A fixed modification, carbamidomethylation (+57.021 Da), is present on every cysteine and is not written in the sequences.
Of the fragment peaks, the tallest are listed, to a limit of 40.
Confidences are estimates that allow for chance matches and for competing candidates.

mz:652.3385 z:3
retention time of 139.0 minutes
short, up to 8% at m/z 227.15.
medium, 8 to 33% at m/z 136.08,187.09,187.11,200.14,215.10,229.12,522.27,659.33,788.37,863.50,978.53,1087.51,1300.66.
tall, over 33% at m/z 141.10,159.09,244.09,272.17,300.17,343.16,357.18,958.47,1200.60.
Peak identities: 159.09 (Imm-W), 229.12 (internal LD), 244.09 (internal DQ), 272.17 (a2), 300.17 (b2), 343.16 (internal DQV), 357.18 (internal LDQ), 522.27 (y4), 659.33 (y5), 788.37 (y6), 958.47 (y8), 1087.51 (y9), 1200.60 (y10)
Best candidate: IWLDQVIEGLEHNFNK
P(correct): 90%
Mods: none
Chemical formula: C90H135N23O26
Calculated mass: 1953.9949 Da
Mass error: -0.6 ppm
Cleavages seen: 7 of 15
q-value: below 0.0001
Source protein: Meprin A, alpha (PABA peptide hydrolase), tandem duplicate 1 isoform X1 (mep1a.1, A0AC58I2X8)
Protein positions: 170-185
Protein's organism: Danio rerio
Precursor neutral mass: 1953.994 Da

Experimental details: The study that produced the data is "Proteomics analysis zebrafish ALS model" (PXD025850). Biological source: Danio rerio. The sample: material: whole larvae; time: 6 days post fertilization. Proteolysis: trypsin. For these measurements the instrument was Q Exactive.